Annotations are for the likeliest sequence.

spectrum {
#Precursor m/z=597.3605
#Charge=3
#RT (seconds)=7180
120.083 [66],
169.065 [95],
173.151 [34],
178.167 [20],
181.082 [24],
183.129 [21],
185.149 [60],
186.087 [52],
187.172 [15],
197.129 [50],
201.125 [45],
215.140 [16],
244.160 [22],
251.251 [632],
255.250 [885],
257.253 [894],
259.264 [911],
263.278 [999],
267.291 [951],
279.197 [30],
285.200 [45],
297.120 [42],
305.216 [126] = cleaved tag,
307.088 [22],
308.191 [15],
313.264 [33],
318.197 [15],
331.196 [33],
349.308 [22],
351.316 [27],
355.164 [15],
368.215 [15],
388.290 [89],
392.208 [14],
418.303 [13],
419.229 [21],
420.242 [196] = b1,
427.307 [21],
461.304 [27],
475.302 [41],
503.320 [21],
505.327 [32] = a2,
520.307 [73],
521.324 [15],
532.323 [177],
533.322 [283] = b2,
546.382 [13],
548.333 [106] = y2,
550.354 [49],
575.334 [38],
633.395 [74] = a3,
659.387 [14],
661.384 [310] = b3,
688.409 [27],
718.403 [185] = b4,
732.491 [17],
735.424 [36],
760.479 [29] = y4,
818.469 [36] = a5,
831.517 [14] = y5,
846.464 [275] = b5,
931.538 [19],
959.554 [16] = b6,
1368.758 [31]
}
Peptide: [+304.2071]-DIQGQLAVLD[-18.0106]K[+304.2071] (tentative, 45%) or [+304.2071]-DLQGQLAVLD[-18.0106]K[+304.2071] (tentative, 45%)
These differ only by I and L, which have the same mass.

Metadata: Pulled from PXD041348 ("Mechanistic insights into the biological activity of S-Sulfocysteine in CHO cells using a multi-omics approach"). Biological source: Cricetulus griseus. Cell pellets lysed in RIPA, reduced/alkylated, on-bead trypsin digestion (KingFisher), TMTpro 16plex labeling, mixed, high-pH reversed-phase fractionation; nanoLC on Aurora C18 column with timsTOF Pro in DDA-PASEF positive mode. Sample conditions: run type: fraction series; strain: CHO-K1 GS; material: cells; extract: tryptic peptides, high pH reversed-phase fraction; fraction: fraction 3. The sample was digested using trypsin. Data were collected on timsTOF Pro.